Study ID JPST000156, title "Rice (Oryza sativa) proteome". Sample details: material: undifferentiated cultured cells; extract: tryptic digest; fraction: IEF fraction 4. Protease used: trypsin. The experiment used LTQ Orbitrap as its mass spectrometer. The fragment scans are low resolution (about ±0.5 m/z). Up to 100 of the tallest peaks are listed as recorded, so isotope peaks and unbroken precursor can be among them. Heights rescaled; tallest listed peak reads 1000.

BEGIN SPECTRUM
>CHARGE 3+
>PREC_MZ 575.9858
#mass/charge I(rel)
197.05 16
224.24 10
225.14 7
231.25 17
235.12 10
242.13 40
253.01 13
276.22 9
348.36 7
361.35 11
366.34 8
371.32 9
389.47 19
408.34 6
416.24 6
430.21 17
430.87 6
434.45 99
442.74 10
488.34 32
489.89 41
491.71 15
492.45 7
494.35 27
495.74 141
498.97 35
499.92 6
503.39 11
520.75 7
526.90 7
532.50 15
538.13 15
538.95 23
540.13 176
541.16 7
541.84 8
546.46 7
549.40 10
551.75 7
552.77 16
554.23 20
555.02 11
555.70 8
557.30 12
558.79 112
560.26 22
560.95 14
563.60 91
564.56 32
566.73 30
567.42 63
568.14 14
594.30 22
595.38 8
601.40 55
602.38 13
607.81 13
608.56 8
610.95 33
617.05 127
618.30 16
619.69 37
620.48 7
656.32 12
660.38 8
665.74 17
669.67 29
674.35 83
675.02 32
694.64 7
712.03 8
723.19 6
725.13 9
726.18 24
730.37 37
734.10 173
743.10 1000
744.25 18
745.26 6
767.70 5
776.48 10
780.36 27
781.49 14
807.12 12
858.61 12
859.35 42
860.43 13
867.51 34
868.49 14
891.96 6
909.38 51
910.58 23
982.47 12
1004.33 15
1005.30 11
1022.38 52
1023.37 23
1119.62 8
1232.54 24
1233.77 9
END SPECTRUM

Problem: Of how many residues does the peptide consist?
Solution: Number of residues: 14.

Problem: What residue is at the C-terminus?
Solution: R = arginine.

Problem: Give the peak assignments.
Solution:
y_4	488.34
y_5 +L	601.40
y_6 +E	730.37
y_7 +H	867.51
y_7²⁺	434.45
y_9²⁺ +HD	560.26
y_10 +L	1232.54
y_10²⁺	617.05
y_11²⁺ +D	674.35
y_12²⁺ +H	743.10
y_12³⁺	495.74
b_2 +LK	242.13
b_4 +HD	494.35
b_7 +LHD	859.35
b_8²⁺ +H	498.97
b_9²⁺ +E	563.60
b_10²⁺ +L	619.69
y_12-H2O²⁺	734.10
b_10-H2O²⁺	610.95
y_5 M+1	602.38
b_7 M+1	860.43
y_7 M+1	868.49

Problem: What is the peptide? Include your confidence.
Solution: LKHDLHDHELVLTR
Reliability: 0.99